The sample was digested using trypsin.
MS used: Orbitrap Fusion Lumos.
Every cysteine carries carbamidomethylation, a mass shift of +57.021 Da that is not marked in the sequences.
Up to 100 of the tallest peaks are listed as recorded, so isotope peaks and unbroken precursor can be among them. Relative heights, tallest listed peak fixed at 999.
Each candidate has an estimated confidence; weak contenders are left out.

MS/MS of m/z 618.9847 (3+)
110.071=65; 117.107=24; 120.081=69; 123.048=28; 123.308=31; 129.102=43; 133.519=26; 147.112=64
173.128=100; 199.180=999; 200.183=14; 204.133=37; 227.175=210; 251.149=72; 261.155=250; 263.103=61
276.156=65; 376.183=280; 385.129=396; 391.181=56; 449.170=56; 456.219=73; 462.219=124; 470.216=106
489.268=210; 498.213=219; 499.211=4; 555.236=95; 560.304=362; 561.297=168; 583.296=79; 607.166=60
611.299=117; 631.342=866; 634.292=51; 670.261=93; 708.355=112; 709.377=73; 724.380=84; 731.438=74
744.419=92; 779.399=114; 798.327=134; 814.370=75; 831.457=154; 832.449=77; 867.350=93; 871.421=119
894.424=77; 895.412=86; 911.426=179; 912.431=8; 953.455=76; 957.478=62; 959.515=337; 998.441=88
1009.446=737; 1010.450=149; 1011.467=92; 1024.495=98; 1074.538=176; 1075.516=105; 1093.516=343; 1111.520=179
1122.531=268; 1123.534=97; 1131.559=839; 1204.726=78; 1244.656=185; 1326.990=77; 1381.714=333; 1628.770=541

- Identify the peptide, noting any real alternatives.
  IISCHIGN[Deamidated]GASIAAIDGGK
Probability: 99%

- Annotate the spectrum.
  147.112 = y1, 204.133 = y2, 261.155 = y3, 376.183 = y4, 489.268 = y5, 560.304 = y6, 631.342 = y7, 744.419 = y8, 831.457 = y9, 959.515 = y11, 1074.538 = y12, 1131.559 = y13, 1244.656 = y14, 1381.714 = y15, 1628.770 = y17, 871.421 = y18^2, 227.175 = b2, 611.299 = b5, 724.380 = b6, 953.455 = b9, 1024.495 = b10, 1111.520 = b11, 129.102 = y1-H2O, 456.219 = b4-H2O, 1093.516 = b11-H2O, 199.180 = a2, 251.149 = int(HI), 385.129 = int(SCH), 498.213 = int(ISCH), 110.071 = imm(H), 200.183 = a2 iso1

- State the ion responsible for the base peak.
  The peak at m/z 199.180 is a2: the first 2 residues (II), charge 1+, minus CO.

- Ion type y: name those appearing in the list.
  y1, y2, y3, y4, y5, y6, y7, y8, y9, y11, y12, y13, y14, y15, y17 and y18.

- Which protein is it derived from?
  Acetate kinase (ackA, Q931P6), residues 203 to 221.